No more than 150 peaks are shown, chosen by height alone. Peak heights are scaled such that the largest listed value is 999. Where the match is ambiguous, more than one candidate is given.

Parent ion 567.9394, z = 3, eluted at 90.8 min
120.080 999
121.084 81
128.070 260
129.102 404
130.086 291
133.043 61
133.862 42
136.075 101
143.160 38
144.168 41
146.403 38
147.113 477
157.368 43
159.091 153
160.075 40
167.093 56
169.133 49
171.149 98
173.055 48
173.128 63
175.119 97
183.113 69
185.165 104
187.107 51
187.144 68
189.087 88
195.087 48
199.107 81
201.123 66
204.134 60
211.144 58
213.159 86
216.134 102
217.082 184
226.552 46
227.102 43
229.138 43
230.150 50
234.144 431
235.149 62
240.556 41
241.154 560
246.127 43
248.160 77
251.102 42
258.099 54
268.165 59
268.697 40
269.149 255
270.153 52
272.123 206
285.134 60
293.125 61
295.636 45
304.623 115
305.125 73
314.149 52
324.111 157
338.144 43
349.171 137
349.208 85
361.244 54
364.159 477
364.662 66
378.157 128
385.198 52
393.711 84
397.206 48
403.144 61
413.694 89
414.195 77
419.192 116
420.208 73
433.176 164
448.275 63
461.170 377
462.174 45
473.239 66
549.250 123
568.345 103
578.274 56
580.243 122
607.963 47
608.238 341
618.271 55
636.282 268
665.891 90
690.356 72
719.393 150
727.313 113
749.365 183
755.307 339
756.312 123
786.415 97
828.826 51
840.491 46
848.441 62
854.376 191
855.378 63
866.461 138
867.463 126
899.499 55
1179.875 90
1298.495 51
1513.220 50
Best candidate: (+26.02)-C(+57.02)HHFFVVLSEADSK (90%)
Monoisotopic mass: 1700.7981 Da | Matched intensity: 55% | Bond coverage: 12 of 13 | Protein's organism: Homo sapiens | Observed mass: 1700.796 Da
Peak annotations:
immonium F 120.080
immonium F iso1 121.084
y1-H2O 129.102
y1-NH3 130.086
immonium C(cam) 133.043
y1 147.113
int LS-CO 173.128
int LS-H2O 183.113
int VL-CO 185.165
int SE-CO 189.087
int LS 201.123
int VL 213.159
y2-H2O 216.134
int SE 217.082
y2 234.144
y2 iso1 235.149
int HF 285.134
b4 2+ 304.623
b4 2+ iso1 305.125
b2 324.111
y3 349.171
b5 2+ 378.157
int SEAD 403.144
y4 420.208
a3 433.176
b3 461.170
b3 iso1 462.174
y5 549.250
a4 580.243
b4 608.238
y6-H2O 618.271
y6 636.282
a5 727.313
y7 749.365
b5 755.307
b5 iso1 756.312
y8 848.441
b6 854.376
b6 iso1 855.378

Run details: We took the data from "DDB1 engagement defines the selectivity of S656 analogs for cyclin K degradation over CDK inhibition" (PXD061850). The sample was taken from Homo sapiens. Recorded for this sample: strain: OCI-AML5; material: cells. The peptides come from proteins digested with trypsin. Setup: Q Exactive HF, HCD.